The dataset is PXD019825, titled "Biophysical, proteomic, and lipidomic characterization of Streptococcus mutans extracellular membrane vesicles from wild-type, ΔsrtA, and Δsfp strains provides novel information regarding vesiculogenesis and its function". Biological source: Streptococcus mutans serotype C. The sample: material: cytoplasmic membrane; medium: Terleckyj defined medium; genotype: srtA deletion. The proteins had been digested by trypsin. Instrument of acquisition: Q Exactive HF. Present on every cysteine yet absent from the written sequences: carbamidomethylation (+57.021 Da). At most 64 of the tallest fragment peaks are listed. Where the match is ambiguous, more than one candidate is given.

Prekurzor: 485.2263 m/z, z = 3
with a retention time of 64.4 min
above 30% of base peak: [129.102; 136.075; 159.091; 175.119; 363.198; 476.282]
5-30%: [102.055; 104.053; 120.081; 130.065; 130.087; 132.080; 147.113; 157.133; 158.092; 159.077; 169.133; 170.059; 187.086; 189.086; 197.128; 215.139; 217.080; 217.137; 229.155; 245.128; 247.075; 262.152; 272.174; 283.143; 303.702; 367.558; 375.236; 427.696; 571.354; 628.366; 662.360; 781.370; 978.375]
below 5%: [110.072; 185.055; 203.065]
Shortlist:
* IMDTSDEWITSR - almost certain, 99%
Modifications: none; Elemental formula: C61H96N16O23S; Monoisotopic mass: 1452.6555 Da; Source protein: Beta-ketoacyl-[acyl-carrier-protein] synthase III (fabH, Q8DSN2); Protein's organism: Streptococcus mutans; Neutral mass: 1452.657 Da; Order taken from the database: I1-M2, D3-E7
Ions assigned:
159.091 → immonium W
363.198 → y3
476.282 → y4
175.119 → y1
662.360 → y5
217.137 → a2
245.128 → b2
197.128 → internal IT-H2O
102.055 → immonium E
104.053 → immonium M
158.092 → y1-NH3
189.086 → internal TS
217.080 → internal DT
247.075 → internal MD
262.152 → y2
215.139 → internal IT
203.065 → internal SD
185.055 → internal SD-H2O